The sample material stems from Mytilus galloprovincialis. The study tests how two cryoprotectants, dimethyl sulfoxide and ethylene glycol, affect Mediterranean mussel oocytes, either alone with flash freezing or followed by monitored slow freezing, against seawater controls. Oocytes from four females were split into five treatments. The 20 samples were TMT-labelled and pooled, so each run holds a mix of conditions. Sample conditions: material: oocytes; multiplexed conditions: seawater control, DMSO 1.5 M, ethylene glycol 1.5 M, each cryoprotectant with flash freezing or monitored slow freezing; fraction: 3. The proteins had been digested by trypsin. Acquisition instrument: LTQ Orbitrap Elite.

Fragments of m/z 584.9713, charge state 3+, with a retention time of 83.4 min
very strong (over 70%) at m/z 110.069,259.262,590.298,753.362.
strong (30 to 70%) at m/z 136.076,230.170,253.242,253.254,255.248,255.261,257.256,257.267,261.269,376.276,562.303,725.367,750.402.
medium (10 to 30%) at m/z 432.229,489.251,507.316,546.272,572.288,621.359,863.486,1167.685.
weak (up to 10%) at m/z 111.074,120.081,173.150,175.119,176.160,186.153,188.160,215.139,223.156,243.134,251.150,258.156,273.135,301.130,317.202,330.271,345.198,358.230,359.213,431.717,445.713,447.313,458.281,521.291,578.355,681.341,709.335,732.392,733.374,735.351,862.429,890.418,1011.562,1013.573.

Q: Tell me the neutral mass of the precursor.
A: 1751.892 Da = 3 × (m/z − 1.00728).

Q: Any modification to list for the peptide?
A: Yes, as follows: a TMT 6/10/11-plex tag on the N-terminus and a TMT 6/10/11-plex tag on K11.

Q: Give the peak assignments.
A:
  376.276 y1
  507.316 y2
  621.359 y3
  750.402 y4
  863.486 y5
  317.202 b1
  432.229 b2
  489.251 b3
  590.298 b4
  753.362 b5
  890.418 b6
  445.713 b6^2
  732.392 y4-H2O
  733.374 y4-NH3
  572.288 b4-H2O
  735.351 b5-H2O
  562.303 a4
  725.367 a5
  862.429 a6
  136.076 imm Y
  230.170 cleaved tag

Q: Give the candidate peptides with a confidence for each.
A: (tmt)-SDGTYHLENMK(tmt)
Confidence: 99%

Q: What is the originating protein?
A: Uncharacterized protein (MGAL_10B001073, A0A8B6H6F6), residues 427 to 437; number of other genes with the same peptide: 1.

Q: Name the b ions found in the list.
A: b1, b2, b3, b4, b5 and b6.

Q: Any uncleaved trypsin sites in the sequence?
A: None present.

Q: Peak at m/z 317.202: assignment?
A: The m/z 317.202 peak is b1, meaning the first residue (S), charge 1+.